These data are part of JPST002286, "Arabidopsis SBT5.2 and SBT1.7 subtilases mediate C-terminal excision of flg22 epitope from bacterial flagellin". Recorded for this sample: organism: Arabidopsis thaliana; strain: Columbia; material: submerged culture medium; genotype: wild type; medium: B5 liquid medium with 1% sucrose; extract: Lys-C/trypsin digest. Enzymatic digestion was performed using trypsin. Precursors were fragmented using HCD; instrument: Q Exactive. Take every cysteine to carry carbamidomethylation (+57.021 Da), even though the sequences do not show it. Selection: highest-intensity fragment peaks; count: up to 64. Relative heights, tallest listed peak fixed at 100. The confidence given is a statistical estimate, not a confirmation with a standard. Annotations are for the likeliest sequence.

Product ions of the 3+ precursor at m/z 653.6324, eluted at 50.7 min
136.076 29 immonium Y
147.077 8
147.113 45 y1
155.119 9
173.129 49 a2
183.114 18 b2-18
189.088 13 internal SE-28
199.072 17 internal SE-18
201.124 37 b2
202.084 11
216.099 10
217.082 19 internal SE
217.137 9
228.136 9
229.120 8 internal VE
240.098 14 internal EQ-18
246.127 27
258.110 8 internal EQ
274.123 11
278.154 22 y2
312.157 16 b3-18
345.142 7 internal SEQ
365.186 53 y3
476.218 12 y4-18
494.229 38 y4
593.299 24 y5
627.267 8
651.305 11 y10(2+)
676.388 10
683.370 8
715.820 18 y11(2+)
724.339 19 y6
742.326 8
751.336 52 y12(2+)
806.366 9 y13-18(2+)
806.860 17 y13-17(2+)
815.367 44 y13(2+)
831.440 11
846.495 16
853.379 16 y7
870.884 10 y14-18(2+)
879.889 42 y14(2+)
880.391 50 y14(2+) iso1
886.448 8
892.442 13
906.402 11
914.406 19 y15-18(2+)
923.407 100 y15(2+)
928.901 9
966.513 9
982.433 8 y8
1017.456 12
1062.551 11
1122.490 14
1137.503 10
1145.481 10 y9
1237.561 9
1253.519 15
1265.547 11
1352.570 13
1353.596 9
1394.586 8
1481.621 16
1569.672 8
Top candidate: LSEQAERYEEMVESMK (prob. 0.99)
Chemical formula: C81H131N21O31S2
Monoisotopic mass: 1957.8761 Da
Mass error: -0.4 ppm
Stretches of unproven order: none